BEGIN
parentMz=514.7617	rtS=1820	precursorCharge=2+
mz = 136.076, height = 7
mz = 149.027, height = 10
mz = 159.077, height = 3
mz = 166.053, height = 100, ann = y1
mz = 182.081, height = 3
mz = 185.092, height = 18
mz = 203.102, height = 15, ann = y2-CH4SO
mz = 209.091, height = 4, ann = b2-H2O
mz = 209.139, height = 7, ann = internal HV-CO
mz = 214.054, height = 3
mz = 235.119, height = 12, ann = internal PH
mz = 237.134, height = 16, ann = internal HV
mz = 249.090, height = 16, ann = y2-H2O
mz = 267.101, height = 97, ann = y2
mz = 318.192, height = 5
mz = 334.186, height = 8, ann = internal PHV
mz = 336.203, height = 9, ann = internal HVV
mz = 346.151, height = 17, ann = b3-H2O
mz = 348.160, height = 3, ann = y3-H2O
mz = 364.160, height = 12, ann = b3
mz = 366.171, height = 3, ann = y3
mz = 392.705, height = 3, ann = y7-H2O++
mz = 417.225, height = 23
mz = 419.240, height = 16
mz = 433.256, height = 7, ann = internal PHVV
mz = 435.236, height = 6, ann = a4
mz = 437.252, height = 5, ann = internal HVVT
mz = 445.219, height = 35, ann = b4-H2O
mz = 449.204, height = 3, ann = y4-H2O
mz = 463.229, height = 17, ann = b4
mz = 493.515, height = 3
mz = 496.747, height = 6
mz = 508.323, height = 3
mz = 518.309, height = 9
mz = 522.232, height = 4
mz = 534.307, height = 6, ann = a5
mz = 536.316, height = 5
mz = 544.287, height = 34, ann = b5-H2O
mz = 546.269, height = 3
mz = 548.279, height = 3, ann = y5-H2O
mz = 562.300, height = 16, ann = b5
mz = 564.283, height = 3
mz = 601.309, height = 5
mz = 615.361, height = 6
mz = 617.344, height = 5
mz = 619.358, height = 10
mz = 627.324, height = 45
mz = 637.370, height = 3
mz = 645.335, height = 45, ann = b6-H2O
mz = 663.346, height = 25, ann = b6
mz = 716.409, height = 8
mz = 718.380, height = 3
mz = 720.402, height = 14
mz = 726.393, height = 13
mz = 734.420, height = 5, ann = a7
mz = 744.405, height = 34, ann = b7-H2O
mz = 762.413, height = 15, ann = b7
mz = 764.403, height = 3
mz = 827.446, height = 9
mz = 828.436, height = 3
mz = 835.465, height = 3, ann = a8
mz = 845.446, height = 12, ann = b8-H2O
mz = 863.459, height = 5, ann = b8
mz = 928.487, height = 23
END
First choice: EPHVVTVTM[+15.9949], 99%
PTMs: oxidation on M9 | Theoretical neutral mass: 1027.5008 Da | Precursor error: +7.8 ppm | Share of listed intensity explained: 69% | Bond coverage: 6 of 8 | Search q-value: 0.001 | Precursor neutral mass: 1027.509 Da | Order taken from the database: E1-H3

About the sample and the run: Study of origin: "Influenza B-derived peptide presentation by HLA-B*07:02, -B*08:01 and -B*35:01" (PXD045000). The sample analysed here came from Homo sapiens. Sample details: strain: C1R.B*35:01; material: B-lymphoblastoid cells; genotype: transfected with HLA-B*35:01; treatment: uninfected; extract: HLA class I peptides immunopurified with W6/32 antibody; fraction: pool 6. Peptides analyzed as is, no protease digest. MS used: Q Exactive.